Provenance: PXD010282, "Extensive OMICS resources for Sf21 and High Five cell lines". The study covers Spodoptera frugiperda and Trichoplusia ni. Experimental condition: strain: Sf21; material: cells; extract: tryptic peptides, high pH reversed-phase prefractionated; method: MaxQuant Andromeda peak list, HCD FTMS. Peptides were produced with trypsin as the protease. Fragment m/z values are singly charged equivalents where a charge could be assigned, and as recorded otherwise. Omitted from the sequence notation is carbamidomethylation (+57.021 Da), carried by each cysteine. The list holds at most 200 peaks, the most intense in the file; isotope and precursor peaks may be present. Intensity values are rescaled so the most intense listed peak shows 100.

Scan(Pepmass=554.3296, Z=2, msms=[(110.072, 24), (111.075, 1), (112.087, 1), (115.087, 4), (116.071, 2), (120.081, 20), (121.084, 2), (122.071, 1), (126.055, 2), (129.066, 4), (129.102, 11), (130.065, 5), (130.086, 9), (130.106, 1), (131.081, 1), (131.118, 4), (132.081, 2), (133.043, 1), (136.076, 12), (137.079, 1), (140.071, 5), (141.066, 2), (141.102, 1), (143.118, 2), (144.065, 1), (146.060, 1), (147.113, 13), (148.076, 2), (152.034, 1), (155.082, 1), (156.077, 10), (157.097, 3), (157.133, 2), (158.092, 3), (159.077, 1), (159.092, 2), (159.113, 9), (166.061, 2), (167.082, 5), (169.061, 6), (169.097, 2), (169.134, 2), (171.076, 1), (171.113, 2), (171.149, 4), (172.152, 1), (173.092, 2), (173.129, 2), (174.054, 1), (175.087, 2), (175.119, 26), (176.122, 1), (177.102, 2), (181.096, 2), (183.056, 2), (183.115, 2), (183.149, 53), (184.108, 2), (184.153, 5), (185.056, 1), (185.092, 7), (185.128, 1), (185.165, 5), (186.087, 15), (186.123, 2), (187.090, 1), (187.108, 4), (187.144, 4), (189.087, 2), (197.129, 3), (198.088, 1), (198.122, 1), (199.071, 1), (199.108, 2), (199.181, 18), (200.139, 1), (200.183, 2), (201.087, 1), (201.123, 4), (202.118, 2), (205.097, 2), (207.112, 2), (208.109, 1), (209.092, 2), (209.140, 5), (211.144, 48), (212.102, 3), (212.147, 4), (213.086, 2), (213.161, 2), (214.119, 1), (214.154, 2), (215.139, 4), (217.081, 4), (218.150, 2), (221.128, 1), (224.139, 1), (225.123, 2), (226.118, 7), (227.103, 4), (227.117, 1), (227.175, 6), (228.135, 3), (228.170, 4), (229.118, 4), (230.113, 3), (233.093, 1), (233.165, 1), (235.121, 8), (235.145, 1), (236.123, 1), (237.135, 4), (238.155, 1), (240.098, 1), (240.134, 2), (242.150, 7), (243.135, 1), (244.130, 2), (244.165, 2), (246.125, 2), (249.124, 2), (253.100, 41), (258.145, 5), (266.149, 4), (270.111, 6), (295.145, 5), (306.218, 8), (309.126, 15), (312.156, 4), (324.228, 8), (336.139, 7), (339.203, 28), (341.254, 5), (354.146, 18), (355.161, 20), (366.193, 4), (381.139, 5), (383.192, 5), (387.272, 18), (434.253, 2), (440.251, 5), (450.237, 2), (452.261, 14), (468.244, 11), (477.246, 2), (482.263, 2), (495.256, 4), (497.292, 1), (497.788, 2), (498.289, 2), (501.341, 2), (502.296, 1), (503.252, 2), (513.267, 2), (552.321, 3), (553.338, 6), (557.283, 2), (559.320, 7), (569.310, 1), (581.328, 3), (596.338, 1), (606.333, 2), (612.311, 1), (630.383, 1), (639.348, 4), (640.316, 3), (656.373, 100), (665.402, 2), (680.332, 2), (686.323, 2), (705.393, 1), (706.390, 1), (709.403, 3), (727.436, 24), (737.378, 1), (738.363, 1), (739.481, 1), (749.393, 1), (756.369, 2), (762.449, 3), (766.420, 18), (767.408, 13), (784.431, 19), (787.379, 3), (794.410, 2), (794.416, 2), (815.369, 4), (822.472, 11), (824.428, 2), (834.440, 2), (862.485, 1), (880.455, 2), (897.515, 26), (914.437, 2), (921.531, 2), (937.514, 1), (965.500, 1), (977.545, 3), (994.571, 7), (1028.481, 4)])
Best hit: LPLQPGDIVR (near certain)
Mods: none; Matched intensity: 39%
Peak annotations:
112.087,Imm-R-NH3
158.092,y1-NH3
175.119,y1
176.122,y1 iso1
183.149,a2
184.153,a2 iso1
211.144,b2
212.147,b2 iso1
270.111,PGD internal
306.218,b3-H2O
324.228,b3
339.203,PLQ internal
383.192,PGDI internal
387.272,y3
482.263,PGDIV internal
497.788,y9²⁺
498.289,y9²⁺ iso1
502.296,y4
559.320,y5
639.348,y6-NH3
656.373,y6
766.420,y7-H2O
767.408,y7-NH3
784.431,y7
897.515,y8
977.545,y9-NH3
994.571,y9